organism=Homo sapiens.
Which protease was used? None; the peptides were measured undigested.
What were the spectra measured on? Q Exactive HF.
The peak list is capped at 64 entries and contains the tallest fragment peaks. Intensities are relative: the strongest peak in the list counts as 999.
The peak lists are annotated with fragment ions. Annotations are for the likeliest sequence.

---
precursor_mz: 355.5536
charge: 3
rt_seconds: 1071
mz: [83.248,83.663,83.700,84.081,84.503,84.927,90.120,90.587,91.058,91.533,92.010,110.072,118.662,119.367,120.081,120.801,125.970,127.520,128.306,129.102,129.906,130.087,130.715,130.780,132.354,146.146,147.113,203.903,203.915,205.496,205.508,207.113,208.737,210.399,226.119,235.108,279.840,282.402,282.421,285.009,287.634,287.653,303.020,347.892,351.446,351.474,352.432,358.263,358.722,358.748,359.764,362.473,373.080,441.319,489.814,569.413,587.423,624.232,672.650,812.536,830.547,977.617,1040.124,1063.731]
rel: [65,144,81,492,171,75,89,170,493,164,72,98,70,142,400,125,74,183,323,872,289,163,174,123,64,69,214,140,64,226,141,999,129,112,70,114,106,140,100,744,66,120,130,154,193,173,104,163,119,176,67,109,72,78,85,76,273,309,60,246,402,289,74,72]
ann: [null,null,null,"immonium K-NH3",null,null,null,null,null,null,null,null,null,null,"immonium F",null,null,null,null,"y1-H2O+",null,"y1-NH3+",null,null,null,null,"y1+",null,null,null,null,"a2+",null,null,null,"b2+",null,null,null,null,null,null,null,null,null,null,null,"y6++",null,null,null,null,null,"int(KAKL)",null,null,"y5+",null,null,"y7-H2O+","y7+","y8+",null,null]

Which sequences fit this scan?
{"SFDKAKLKK": "99%"}